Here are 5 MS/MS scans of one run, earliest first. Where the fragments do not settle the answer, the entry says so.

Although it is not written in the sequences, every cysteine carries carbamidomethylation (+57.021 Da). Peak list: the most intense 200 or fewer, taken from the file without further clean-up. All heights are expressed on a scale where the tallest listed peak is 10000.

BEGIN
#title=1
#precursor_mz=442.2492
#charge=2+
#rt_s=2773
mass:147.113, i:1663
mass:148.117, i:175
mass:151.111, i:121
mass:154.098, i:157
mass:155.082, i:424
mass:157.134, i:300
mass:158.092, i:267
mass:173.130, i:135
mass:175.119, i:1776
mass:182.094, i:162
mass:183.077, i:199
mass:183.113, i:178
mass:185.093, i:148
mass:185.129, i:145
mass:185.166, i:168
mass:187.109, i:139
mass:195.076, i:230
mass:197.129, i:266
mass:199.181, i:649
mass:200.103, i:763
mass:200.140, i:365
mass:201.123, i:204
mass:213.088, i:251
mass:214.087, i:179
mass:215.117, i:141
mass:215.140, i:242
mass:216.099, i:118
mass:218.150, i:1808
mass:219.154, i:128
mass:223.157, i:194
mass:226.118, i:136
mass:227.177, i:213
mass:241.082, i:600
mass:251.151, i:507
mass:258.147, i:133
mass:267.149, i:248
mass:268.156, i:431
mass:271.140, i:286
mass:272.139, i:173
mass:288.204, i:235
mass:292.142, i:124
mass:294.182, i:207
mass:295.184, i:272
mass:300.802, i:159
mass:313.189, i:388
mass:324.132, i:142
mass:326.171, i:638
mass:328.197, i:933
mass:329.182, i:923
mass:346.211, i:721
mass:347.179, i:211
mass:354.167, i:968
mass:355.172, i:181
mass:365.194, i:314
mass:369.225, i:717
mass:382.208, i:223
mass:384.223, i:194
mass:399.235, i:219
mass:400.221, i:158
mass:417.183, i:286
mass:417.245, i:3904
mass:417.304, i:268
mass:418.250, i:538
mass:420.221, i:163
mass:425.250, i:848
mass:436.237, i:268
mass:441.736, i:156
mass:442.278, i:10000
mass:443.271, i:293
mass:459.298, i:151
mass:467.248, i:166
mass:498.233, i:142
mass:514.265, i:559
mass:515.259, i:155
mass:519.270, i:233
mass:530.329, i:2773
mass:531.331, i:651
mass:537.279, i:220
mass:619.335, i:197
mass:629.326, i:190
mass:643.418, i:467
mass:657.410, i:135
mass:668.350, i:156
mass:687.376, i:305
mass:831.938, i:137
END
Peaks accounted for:
* 417.245 = y(4)
* 530.329 = y(5)
* 218.150 = y(2)
* 147.113 = y(1)
* 354.167 = b(3)
* 328.197 = y(3)-H2O
* 329.182 = y(3)-NH3
* 200.103 = internal AQ
* 346.211 = y(3)
* 531.331 = y(5) iso1
* 199.181 = internal IL-CO
* 326.171 = a(3)
* 241.082 = b(2)
* 418.250 = y(4) iso1
* 643.418 = y(6)
* 313.189 = internal LAQ
* 200.140 = y(2)-H2O
* 157.134 = internal LA-CO
* 271.140 = internal AQA
* 213.088 = a(2)
* 399.235 = y(4)-H2O
* 227.177 = internal IL
* 201.123 = y(2)-NH3
* 384.223 = internal LAQA
* 355.172 = b(3) iso1
* 148.117 = y(1) iso1
* 467.248 = b(4)
* 400.221 = y(4)-NH3
* 185.129 = internal LA
* 219.154 = y(2) iso1
Possible identities:
1. (pyro)-EEILAQAK, more likely than not, 75%

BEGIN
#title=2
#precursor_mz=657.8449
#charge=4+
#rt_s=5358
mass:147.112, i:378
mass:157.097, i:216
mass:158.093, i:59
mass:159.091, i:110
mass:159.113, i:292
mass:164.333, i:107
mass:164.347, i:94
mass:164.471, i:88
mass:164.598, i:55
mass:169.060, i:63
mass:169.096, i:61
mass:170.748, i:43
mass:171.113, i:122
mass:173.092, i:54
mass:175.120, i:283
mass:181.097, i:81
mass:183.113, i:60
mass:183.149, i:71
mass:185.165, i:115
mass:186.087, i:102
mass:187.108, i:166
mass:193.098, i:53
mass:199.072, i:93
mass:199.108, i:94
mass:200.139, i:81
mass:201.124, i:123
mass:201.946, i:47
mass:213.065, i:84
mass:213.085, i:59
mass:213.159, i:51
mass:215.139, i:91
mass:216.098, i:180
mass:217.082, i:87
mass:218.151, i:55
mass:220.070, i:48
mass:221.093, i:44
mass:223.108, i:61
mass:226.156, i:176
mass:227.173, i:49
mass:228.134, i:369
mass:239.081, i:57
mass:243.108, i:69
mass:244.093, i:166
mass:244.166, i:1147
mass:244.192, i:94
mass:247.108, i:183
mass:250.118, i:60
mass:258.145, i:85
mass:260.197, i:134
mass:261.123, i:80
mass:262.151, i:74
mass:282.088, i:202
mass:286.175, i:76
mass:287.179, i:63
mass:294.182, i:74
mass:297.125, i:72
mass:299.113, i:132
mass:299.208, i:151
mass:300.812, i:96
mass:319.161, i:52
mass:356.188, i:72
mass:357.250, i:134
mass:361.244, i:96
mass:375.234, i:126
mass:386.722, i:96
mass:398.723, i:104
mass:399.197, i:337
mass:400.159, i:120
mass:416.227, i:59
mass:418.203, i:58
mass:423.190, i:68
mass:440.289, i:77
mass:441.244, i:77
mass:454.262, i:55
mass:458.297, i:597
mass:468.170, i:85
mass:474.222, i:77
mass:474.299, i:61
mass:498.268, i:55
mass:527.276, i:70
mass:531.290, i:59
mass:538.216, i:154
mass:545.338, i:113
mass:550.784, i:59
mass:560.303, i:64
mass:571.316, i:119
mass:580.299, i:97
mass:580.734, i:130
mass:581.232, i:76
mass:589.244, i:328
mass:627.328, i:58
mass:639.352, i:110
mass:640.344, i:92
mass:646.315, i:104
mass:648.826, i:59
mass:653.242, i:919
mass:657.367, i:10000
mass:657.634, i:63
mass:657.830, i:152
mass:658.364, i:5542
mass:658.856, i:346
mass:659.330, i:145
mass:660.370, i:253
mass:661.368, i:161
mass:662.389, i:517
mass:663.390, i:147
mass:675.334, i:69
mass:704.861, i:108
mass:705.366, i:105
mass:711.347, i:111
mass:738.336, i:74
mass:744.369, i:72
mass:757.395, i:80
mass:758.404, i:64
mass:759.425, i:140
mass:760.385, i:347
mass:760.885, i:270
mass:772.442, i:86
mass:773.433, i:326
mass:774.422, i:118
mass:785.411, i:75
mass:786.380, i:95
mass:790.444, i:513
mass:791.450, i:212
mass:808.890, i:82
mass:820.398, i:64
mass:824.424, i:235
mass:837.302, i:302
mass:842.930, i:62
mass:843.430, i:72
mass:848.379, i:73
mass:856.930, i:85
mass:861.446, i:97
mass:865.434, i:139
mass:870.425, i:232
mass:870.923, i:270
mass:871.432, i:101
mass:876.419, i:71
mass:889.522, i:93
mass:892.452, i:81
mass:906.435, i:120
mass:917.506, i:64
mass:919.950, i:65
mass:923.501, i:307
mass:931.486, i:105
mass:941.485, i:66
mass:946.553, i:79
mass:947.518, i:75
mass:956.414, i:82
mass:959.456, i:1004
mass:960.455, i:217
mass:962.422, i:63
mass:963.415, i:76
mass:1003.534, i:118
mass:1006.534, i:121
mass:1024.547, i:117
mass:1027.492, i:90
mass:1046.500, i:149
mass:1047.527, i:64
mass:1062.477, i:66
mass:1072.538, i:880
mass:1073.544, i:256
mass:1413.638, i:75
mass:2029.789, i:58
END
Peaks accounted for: none
Possible identities: unknown

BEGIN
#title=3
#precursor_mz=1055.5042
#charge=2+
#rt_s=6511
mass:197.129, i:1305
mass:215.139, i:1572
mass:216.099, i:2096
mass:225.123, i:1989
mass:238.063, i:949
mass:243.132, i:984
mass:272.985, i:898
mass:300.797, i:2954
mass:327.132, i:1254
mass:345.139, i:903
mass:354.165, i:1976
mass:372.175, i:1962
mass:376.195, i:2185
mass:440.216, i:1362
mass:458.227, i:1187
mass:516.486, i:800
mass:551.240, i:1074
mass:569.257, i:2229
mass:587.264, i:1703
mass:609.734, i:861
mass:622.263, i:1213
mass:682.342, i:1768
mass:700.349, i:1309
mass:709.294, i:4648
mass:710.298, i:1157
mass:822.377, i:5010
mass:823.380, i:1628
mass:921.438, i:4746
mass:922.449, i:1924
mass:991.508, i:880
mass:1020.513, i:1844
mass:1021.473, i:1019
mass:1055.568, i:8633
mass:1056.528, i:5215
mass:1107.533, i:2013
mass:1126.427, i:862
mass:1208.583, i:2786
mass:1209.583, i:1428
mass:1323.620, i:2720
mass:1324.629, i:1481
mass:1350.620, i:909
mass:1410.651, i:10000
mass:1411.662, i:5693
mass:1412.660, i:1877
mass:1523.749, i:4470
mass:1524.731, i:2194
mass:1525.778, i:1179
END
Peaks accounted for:
* 1410.651 = y(13)
* 1411.662 = y(13) iso1
* 822.377 = y(7)
* 921.438 = y(8)
* 709.294 = y(6)
* 1523.749 = y(14)
* 1208.583 = y(11)
* 1323.620 = y(12)
* 569.257 = b(5)-H2O
* 376.195 = y(3)
* 216.099 = internal SQ
* 1107.533 = y(10)
* 225.123 = b(2)-H2O
* 354.165 = b(3)-H2O
* 372.175 = b(3)
* 922.449 = y(8) iso1
* 1412.660 = y(13) iso2
* 1020.513 = y(9)
* 682.342 = b(6)-H2O
* 587.264 = b(5)
* 823.380 = y(7) iso1
* 215.139 = a(2)
* 1324.629 = y(12) iso1
* 1209.583 = y(11) iso1
* 700.349 = b(6)
* 327.132 = internal Q(deam)SQ-H2O
* 622.263 = y(5)
* 458.227 = internal LQ(deam)SQ
* 710.298 = y(6) iso1
* 243.132 = b(2)
* 345.139 = internal Q(deam)SQ
Possible identities:
1. ELQ(deam)SQISDTSVVLSMDNSR, highly likely, 90%
2. ELQSQ(deam)ISDTSVVLSMDNSR, less likely, 10%
These differ only in where the modification sits.
Matched intensity: 71%; Order taken from the database: E1-L2, S4-Q5, M15-D16, N17-R19

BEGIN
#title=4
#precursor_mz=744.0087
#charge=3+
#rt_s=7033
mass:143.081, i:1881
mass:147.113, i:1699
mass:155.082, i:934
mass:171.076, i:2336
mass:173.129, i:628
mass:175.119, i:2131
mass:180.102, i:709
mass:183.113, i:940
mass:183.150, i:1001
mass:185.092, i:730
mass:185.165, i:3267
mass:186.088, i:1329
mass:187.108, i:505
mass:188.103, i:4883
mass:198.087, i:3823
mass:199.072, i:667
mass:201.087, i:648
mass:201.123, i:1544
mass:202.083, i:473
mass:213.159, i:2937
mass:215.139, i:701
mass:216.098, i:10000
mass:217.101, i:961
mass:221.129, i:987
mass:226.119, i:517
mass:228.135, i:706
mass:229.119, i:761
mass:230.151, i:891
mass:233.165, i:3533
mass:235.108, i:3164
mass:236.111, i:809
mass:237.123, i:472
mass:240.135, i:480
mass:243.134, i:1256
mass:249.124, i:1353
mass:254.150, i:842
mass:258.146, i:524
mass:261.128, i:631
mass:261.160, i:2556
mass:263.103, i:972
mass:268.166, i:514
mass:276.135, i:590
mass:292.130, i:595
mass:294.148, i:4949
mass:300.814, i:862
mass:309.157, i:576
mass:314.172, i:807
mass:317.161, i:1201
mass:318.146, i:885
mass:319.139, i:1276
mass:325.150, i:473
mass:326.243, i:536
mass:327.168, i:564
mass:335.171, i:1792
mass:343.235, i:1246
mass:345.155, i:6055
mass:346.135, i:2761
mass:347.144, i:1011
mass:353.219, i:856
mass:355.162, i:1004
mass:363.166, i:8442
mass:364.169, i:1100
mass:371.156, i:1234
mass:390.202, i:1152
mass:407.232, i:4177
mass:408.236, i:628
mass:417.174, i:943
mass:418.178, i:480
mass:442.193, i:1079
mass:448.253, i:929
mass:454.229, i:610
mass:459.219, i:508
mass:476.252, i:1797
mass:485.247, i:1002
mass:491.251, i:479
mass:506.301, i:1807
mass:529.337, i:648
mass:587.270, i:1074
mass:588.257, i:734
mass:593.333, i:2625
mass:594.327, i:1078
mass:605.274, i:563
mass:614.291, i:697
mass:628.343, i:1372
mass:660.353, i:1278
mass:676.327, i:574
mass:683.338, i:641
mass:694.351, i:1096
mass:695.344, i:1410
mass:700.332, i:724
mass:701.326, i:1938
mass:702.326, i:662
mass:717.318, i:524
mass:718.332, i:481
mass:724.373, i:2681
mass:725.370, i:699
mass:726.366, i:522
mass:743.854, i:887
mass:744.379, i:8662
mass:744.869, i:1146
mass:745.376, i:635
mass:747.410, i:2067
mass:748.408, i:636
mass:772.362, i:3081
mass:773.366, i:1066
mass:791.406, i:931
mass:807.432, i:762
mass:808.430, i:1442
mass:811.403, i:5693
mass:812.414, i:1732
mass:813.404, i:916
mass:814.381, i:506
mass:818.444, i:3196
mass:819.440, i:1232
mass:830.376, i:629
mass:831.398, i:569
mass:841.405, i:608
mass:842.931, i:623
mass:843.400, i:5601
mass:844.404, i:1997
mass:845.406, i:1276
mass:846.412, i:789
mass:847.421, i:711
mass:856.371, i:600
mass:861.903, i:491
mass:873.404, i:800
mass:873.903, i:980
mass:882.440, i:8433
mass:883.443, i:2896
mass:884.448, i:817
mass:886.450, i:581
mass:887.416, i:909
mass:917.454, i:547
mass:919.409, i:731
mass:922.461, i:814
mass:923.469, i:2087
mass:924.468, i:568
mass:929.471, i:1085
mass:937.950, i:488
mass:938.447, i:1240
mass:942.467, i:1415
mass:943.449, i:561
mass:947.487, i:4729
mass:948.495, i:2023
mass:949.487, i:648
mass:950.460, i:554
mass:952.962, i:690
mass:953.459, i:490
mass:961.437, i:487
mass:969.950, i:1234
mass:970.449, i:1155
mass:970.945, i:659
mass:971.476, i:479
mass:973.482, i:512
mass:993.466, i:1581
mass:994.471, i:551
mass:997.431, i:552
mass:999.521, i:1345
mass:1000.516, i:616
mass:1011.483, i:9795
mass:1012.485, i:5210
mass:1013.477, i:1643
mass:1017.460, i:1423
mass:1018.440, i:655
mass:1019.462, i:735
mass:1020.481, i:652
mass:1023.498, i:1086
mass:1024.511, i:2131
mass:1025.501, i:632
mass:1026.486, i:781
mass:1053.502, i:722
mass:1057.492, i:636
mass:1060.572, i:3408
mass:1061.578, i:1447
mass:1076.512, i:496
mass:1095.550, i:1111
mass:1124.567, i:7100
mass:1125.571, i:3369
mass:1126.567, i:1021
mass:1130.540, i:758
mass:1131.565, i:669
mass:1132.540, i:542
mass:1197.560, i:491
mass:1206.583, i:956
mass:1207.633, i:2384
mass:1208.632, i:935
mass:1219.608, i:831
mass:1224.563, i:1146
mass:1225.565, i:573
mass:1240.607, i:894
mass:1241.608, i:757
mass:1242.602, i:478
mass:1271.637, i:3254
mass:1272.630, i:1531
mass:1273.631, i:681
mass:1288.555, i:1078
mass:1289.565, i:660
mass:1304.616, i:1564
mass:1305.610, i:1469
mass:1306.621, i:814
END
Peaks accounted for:
* 843.400 = y(7)
* 772.362 = y(6)
* 175.119 = y(1)
* 844.404 = y(7) iso1
* 701.326 = y(5)
* 942.467 = y(8)
* 845.406 = y(7) iso2
* 969.950 = y(17)^2
* 970.449 = y(17)^2 iso1
* 1288.555 = b(12)
* 773.366 = y(6) iso1
* 485.247 = y(3)
* 846.412 = y(7) iso3
* 1026.486 = b(10)
* 614.291 = y(4)
* 702.326 = y(5) iso1
* 1289.565 = b(12) iso1
* 970.945 = y(17)^2 iso2
* 1057.492 = y(9)
* 292.130 = b(3)
* 1197.560 = y(11)-CH4SO
* 937.950 = y(17)-CH4SO^2
* 961.437 = y(17)-NH3^2
Possible identities:
1. AGYTDQVVIGM(ox)DVAASEFYR plus a sodium ion in place of a proton (+21.982 Da), site not determined, about even, 40%

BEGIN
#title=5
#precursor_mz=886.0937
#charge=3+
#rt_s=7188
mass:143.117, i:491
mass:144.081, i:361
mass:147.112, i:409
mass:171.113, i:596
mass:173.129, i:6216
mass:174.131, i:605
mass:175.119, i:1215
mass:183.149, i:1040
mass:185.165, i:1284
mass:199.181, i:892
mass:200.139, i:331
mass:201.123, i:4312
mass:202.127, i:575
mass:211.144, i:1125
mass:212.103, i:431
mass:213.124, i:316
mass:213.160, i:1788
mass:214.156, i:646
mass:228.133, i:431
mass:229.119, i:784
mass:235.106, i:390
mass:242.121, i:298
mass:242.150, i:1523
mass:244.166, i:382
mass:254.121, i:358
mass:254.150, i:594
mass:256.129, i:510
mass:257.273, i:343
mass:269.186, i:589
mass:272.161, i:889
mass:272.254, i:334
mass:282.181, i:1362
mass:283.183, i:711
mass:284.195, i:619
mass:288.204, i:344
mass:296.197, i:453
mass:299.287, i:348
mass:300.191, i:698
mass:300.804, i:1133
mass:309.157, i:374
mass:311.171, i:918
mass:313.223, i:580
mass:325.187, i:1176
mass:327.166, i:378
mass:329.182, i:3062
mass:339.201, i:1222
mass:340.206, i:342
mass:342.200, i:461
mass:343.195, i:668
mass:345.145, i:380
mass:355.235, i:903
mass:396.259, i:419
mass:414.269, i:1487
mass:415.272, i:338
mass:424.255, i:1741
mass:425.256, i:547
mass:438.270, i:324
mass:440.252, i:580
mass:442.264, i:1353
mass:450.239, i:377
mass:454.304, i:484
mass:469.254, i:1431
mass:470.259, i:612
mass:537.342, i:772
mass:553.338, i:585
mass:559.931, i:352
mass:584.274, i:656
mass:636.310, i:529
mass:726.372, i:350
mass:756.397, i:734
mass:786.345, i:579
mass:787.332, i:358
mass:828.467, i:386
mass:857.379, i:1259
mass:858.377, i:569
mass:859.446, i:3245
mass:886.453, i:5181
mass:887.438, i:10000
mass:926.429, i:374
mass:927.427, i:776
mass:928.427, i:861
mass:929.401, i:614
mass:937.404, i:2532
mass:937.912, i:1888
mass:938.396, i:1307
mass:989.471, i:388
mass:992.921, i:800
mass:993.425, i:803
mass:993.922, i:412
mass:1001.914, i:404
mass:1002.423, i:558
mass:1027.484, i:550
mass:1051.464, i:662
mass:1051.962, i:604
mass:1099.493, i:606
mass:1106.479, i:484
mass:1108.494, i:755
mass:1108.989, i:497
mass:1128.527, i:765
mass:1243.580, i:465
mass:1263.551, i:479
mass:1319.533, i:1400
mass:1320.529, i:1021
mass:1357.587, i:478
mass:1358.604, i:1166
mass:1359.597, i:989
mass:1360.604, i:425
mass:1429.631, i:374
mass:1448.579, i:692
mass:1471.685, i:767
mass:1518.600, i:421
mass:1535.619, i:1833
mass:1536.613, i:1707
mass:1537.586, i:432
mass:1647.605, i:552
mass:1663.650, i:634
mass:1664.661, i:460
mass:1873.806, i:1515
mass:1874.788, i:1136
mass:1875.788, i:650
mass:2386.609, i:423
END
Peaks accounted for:
* 173.129 = a(2)
* 201.123 = b(2)
* 329.182 = b(4)
* 937.404 = y(17)^2
* 937.912 = y(17)^2 iso1
* 1535.619 = y(14)
* 213.160 = internal IV
* 424.255 = b(5)-H2O
* 1536.613 = y(14) iso1
* 242.150 = internal IQ
* 1873.806 = y(17)
* 414.269 = a(5)
* 469.254 = y(3)
* 1319.533 = y(12)
* 442.264 = b(5)
* 185.165 = internal IV-CO
* 857.379 = y(7)
* 339.201 = internal PIQ
* 175.119 = y(1)
* 211.144 = internal PI
* 183.149 = internal PI-CO
* 1320.529 = y(12) iso1
* 311.171 = b(4)-H2O
* 355.235 = internal AGII
* 272.161 = b(3)
* 993.425 = y(18)-H2O^2 iso1
* 992.921 = y(18)-H2O^2
* 229.119 = internal VE
* 537.342 = b(6)-H2O
* 1108.494 = y(9)
* 1448.579 = y(13)
* 1051.464 = y(19)^2
* 584.274 = y(4)
* 214.156 = internal IQ-CO
* 1663.650 = y(15)
* 284.195 = internal GII
* 470.259 = y(3) iso1
* 1099.493 = y(20)-NH3^2
* 174.131 = a(2) iso1
* 1051.962 = y(19)^2 iso1
* 171.113 = internal VA
* 254.150 = b(3)-H2O
* 786.345 = y(6)
* 202.127 = b(2) iso1
* 858.377 = y(7) iso1
* 1002.423 = y(18)^2 iso1
* 425.256 = b(5)-H2O iso1
* 143.117 = internal VA-CO
* 342.200 = internal IVE
* 1664.661 = y(15) iso1
* 228.133 = internal VAG
* 1518.600 = y(14)-NH3
* 993.922 = y(18)-H2O^2 iso2
* 1001.914 = y(18)^2
* 244.166 = a(3)
* 340.206 = internal PIQ iso1
* 415.272 = a(5) iso1
Possible identities:
1. TVAGIIVEPIQSEGGD(-h2o)NHASDDFFR, highly likely, 85%
Matched intensity: 54%; From protein: 4-aminobutyrate aminotransferase, mitochondrial (Abat, P50554); Order taken from the database: T1-V2, P9-I10, G14-D16, N17-H18, S20-D21

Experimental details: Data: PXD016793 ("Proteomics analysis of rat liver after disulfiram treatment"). Material from Rattus norvegicus was analysed. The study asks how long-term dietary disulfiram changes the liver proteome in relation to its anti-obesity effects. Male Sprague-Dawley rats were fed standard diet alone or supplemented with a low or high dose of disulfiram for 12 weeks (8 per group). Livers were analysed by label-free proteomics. Sample details: strain: Sprague-Dawley; material: liver; treatment: none (standard diet alone); dose: 0 mg/kg body weight; medium: standard diet; time: 12 weeks. The peptides result from digestion with trypsin. Data were collected with HCD fragmentation on Q Exactive.